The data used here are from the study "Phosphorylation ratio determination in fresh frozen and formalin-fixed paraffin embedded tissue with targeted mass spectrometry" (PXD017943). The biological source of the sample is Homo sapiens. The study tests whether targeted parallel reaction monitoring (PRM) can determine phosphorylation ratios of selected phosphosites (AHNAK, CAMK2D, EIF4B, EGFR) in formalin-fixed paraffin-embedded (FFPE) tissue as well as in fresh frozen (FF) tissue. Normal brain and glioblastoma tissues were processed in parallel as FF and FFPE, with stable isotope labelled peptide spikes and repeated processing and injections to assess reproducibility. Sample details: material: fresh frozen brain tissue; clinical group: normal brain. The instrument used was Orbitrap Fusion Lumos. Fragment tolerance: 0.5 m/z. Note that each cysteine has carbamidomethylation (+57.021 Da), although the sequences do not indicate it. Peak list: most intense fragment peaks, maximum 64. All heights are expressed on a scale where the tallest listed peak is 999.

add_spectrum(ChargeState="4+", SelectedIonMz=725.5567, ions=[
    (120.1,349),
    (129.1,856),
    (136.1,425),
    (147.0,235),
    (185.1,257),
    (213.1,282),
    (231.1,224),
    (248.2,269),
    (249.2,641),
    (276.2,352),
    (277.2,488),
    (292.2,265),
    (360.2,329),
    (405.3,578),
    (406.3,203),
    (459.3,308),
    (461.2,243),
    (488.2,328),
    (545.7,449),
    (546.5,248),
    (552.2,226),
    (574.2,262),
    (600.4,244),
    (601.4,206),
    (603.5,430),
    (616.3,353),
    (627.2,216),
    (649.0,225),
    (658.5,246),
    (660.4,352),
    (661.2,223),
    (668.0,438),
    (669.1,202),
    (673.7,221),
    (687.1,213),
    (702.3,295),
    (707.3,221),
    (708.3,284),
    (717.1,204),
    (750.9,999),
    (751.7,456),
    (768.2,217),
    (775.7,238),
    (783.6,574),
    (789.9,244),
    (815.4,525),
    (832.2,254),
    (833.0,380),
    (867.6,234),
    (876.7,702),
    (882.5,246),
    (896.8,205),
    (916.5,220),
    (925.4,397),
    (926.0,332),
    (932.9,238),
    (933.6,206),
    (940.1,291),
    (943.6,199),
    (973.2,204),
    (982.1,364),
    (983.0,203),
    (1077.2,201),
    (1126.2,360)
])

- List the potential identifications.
  IYQFPDCDS[+79.9663]DEDEDFKLQDQALK - 99%

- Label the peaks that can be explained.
  y1 147.0, y4 459.3, y5 574.2, y6 702.3, y7 815.4, y8 943.6, y10^2 603.5, y11^2 668.0, y13^2 789.9, y18^2 1126.2, b2 277.2, b3 405.3, b4 552.2, y1-H2O 129.1, y18-H3PO4^2 1077.2, a2 249.2, b12^2 or y19^3 783.6, imm. F 120.1, imm. Y 136.1, b3+i 406.3